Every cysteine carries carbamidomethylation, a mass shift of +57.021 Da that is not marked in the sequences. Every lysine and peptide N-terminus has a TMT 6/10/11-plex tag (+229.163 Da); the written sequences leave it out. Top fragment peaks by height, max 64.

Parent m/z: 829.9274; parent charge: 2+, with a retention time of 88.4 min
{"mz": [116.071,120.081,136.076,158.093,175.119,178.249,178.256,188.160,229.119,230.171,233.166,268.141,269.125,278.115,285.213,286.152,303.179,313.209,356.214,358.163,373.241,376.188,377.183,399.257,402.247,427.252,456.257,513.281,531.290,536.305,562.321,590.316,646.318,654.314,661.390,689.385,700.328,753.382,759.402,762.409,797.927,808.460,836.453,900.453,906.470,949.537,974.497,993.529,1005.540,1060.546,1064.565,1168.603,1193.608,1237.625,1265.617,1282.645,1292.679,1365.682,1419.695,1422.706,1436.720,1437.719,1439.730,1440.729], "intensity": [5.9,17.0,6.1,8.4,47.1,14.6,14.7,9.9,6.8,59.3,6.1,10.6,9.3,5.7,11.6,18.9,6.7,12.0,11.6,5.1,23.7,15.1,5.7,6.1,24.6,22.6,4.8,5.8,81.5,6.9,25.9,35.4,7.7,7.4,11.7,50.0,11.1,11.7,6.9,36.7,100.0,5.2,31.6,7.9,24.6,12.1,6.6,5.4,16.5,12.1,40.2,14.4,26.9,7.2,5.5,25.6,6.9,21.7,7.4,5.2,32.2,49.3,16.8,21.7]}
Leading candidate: M[+15.9949]NYVFLDEVQR
Probability correct: 0.99
Runners-up: none close
Mods: oxidation on M1
Chemical formula: C71[13C]4H116N17[15N]O22S
Precursor mass error: +4.0 ppm
Explained intensity: 63%
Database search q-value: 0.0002
Neutral mass: 1657.840 Da
Order taken from the database: none
Identified fragments:
ion	m/z
y1	175.12
y2	303.18
y3	402.25
y4	531.29
y5	646.32
y6	759.40
y7	906.47
y8	1005.54
y9	1168.60
y10	1282.65
b3	654.31
b4	753.38
b5	900.45
y1-NH3	158.09
y2-NH3	286.15
y4-H2O	513.28
y10-NH3	1265.62
b2-CH4SO	427.25
b3-CH4SO	590.32
b4-CH4SO	689.39
b5-CH4SO	836.45
b6-CH4SO	949.54
b7-CH4SO	1064.57
b8-CH4SO	1193.61
b9-CH4SO	1292.68
precursor-CH4SO++	797.93
internal-LDE	358.16
internal-FLD	376.19
internal-NYV	377.18
immonium F	120.08
immonium Y	136.08
intact tag	230.17

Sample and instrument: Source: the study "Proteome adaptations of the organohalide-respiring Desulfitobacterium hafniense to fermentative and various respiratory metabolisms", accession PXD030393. The biological material was derived from Desulfitobacterium hafniense DCB-2. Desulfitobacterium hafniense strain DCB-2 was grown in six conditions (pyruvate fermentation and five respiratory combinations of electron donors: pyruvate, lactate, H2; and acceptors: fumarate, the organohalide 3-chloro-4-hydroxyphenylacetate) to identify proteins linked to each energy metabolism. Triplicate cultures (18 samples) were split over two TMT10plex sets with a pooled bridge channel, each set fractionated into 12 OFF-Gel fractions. Digested with trypsin. Precursors were fragmented using HCD; instrument: Orbitrap Fusion Lumos.